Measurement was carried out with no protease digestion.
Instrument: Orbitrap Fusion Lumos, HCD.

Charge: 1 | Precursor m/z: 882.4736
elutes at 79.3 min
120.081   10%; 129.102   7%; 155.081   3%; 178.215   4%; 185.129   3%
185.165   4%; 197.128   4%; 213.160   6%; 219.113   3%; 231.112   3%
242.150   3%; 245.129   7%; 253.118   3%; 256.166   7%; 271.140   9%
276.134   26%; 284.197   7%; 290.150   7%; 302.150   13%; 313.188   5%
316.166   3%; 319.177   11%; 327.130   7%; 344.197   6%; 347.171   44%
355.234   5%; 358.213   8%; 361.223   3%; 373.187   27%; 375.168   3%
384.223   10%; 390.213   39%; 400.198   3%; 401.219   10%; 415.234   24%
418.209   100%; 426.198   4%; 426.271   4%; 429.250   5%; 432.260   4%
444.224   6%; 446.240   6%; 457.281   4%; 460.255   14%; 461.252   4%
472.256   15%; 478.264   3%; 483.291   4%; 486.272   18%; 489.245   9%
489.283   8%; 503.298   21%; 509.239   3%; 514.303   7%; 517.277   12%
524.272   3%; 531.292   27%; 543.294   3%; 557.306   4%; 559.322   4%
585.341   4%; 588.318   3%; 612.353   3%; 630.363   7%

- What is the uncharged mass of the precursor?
  That works out to 881.466 Da: (m/z − 1.00728) × 1.

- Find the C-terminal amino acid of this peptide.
  The residue is tyrosine (Y).

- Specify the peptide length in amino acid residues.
  9 residues.

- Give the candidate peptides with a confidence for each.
  AGFAAIVAY
Posterior probability: 98%

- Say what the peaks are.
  [(418.209, "b5"), (347.171, "b4"), (390.213, "a5"), (531.292, "b6"), (276.134, "b3"), (503.298, "a6"), (319.177, "a4"), (120.081, "F immonium"), (284.197, "internal AIV"), (630.363, "b7"), (256.166, "internal AAI"), (290.150, "internal FAA"), (355.234, "internal AAIV"), (400.198, "b5-H2O"), (612.353, "b7-H2O"), (253.118, "y2")]

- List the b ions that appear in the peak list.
  b3, b4, b5, b6 and b7.

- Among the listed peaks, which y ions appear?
  y2.

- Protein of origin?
  HIG1 domain family member 1A, mitochondrial (HIGD1A, Q9Y241), residues 35 to 43.

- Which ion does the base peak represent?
  m/z: 418.209 | Ion: b5 | Description: the first 5 residues (AGFAA), charge 1+